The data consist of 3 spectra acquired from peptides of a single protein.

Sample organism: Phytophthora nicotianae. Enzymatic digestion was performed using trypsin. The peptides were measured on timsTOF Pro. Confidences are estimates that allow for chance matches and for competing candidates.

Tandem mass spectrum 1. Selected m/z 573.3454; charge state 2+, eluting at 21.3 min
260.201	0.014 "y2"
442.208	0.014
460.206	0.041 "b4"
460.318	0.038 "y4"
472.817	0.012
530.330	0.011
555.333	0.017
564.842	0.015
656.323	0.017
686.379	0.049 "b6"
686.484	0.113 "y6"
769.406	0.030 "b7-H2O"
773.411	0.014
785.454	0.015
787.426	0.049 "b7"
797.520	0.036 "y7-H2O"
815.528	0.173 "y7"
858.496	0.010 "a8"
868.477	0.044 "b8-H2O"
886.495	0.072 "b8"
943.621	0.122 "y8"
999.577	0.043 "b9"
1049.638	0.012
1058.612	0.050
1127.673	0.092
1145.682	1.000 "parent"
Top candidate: SDKEILTVLK (high, 99%)

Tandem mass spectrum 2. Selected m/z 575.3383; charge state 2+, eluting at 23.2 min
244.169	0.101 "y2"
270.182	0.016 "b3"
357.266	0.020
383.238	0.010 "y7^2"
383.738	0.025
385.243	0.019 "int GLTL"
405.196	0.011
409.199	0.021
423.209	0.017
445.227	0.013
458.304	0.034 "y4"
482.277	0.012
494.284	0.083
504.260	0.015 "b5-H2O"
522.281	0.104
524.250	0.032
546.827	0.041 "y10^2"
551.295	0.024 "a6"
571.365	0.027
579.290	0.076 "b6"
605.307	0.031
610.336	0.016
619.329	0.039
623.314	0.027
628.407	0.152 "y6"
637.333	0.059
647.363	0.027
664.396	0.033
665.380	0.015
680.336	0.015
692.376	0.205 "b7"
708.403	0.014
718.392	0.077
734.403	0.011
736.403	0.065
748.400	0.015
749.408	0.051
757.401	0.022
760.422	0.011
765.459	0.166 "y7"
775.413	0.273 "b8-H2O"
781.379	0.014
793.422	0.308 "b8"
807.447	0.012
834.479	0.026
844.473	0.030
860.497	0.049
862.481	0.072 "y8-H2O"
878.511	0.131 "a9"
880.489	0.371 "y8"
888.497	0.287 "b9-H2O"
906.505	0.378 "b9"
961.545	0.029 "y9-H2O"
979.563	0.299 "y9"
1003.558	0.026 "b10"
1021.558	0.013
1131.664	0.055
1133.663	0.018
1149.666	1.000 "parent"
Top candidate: GLVDHGLTLPK (high, 99%)

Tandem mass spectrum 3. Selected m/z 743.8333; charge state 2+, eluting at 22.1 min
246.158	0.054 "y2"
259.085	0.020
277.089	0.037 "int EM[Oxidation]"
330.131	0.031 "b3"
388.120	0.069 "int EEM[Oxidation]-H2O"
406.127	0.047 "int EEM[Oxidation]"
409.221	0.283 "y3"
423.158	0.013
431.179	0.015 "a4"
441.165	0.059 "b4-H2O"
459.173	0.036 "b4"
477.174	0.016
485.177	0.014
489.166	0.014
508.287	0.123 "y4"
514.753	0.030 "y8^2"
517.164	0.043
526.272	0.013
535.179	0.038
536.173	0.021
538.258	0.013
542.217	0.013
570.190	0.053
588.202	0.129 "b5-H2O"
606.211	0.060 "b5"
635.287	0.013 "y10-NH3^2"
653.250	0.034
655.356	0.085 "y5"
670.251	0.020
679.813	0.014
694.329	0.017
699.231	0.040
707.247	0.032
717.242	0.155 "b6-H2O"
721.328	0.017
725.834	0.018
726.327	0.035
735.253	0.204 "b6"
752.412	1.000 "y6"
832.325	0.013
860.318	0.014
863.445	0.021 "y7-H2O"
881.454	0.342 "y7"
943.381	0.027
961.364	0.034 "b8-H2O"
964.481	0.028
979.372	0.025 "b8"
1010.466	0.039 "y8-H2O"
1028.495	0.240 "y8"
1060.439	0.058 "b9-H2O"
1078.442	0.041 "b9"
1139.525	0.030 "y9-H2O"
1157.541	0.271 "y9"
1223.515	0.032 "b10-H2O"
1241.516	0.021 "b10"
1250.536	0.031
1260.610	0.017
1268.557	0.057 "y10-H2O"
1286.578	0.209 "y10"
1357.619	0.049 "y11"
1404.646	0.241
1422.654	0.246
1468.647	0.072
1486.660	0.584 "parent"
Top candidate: EAEEM[Oxidation]EPFVYAR (high, 99%)

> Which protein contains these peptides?
Histone-lysine N-methyltransferase (AM587_10011003, W2N658).

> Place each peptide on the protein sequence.
EAEEMEPFVYAR (52-63), SDKEILTVLK (78-87), GLVDHGLTLPK (88-98).

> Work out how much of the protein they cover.
Of the 148 residues in the protein, the peptides cover 33, or 22%.